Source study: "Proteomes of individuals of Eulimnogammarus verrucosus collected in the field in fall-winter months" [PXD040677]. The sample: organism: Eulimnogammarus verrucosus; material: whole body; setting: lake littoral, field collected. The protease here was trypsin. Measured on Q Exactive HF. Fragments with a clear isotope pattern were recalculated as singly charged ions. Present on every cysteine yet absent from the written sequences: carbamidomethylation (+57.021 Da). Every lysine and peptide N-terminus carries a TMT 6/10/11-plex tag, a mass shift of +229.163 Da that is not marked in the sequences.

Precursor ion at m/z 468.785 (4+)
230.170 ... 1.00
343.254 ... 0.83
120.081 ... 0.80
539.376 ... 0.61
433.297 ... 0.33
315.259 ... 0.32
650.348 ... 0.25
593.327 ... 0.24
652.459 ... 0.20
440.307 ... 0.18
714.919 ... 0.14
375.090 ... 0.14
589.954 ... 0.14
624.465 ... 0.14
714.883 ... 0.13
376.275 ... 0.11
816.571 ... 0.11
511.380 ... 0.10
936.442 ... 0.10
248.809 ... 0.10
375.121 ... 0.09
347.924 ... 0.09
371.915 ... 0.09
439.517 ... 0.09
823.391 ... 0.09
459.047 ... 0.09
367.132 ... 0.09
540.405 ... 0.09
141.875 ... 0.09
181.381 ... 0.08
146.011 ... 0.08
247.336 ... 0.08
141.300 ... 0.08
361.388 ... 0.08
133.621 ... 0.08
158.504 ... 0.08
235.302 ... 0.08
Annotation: y1+ +K at 376.28; y2+ +G at 433.30; y3+ +C at 593.33; y4+ +G at 650.35; b1+ +L at 343.25; b2+ +P at 440.31; b3+ +V at 539.38; b4+ +I at 652.46; a1+ at 315.26; a3+ at 511.38; a4+ at 624.47; immonium F at 120.08; tag ion at 230.17
Likeliest peptide: LPVIFVLGGPGCGK
Estimated probability: 99%
PTMs: only the fixed ones; Molecular formula: C82[13C]8H148N18[15N]2O20S; Monoisotopic mass: 1871.1109 Da; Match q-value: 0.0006